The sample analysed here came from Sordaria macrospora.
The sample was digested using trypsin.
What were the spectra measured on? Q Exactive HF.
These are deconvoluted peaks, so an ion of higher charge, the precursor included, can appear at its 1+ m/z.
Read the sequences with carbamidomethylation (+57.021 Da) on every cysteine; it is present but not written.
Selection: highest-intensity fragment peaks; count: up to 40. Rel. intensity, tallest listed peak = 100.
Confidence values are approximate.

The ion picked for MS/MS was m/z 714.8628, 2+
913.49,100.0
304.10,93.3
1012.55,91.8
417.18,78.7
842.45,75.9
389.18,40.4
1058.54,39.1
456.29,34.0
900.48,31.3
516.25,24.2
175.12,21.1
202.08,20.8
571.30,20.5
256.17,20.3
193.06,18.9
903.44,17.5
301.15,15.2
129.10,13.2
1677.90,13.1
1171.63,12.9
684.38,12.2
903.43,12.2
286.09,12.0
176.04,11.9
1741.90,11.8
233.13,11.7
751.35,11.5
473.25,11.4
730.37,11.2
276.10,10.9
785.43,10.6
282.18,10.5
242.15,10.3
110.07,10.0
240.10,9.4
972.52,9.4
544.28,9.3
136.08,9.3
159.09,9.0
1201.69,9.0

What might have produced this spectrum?
1. (fo)-M(ox)QIVAGTLGTTHR | high

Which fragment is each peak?
| m/z | ion |
|---|---|
| 110.07 | immonium H |
| 175.12 | y1 |
| 176.04 | b1 |
| 240.10 | b2-64 |
| 242.15 | QI internal |
| 276.10 | a2 |
| 286.09 | b2-18 |
| 304.10 | b2 |
| 389.18 | a3 |
| 417.18 | b3 |
| 516.25 | b4 |
| 571.30 | y5 |
| 684.38 | y6 |
| 785.43 | y7 |
| 842.45 | y8 |
| 913.49 | y9 |
| 1012.55 | y10 |

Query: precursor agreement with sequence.
The calculated value is m/z 714.8668, and the resulting error is -5.6 ppm.

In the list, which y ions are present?
y1, y5, y6, y7, y8, y9 and y10.

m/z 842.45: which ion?
That's y8 at m/z 842.45, in other words the last 8 residues (GTLGTTHR), charge 1+.

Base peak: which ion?
m/z: 913.49 | Ion: y9 | Description: the last 9 residues (AGTLGTTHR), charge 1+